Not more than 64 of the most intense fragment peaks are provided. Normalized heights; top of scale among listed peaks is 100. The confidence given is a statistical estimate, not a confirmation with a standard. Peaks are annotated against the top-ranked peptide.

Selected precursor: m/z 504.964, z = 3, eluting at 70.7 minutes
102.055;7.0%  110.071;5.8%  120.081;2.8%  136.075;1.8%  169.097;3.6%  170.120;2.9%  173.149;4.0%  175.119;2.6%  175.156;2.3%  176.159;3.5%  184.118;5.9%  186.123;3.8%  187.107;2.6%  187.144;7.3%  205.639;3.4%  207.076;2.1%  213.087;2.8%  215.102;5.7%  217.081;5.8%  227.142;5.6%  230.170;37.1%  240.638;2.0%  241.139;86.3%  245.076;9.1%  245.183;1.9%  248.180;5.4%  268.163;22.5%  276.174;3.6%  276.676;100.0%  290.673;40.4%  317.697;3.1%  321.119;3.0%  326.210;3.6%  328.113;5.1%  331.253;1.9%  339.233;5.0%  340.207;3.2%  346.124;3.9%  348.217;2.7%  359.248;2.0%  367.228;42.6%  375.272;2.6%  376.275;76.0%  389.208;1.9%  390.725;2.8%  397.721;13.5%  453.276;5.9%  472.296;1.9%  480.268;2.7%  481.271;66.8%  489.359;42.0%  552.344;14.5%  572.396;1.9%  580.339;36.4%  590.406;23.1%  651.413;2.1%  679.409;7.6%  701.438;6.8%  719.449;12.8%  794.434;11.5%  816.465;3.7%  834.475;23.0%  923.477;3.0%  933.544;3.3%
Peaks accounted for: [(376.275, "y1 +K(+229.16)"), (489.359, "y2 +L"), (245.183, "y2++"), (590.406, "y3 +T"), (719.449, "y4 +E"), (834.475, "y5 +D"), (933.544, "y6 +V"), (367.228, "b1 +(+229.16)-H"), (184.118, "b1++"), (481.271, "b2 +N"), (241.139, "b2++"), (580.339, "b3 +V"), (290.673, "b3++"), (679.409, "b4 +V"), (340.207, "b4++"), (794.434, "b5 +D"), (397.721, "b5++"), (923.477, "b6 +E"), (359.248, "y1-NH3"), (572.396, "y3-H2O"), (701.438, "y4-H2O"), (816.465, "y5-H2O"), (389.208, "b5-NH3++"), (339.233, "a1"), (453.276, "a2"), (552.344, "a3"), (651.413, "a4"), (187.107, "internal VD-CO"), (215.102, "internal VD"), (217.081, "internal DE-CO"), (245.076, "internal DE"), (328.113, "internal DET-H2O"), (346.124, "internal DET"), (102.055, "imm(E)"), (110.071, "imm(H)"), (230.170, "whole tag")]
Best candidate: (+229.16)-HNVVDETLK(+229.16), 0.99
Modified residues: a TMT 6/10/11-plex tag on the N-terminus and a TMT 6/10/11-plex tag on K9 | Molecular formula: C61[13C]8H115N15[15N]2O20 | Calculated mass: 1511.8713 Da | Share of listed intensity explained: 75% | Bonds covered: 8 of 8 | Protein: Motile sperm domain-containing protein 2 (Mospd2, Q9CWP6) | Protein's organism: Mus musculus | Observed mass: 1511.870 Da | Order not fixed by the main ion series: none

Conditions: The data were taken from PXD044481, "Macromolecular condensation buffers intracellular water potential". This sample is of Mus musculus origin. The sample: material: primary lung fibroblasts; tmt channels: control, hypoosmotic, hyperosmotic, low temperature, high temperature (duplicates) mixed in one run. Proteins were cut into peptides with trypsin. Fragmentation by HCD; spectra measured on Q Exactive.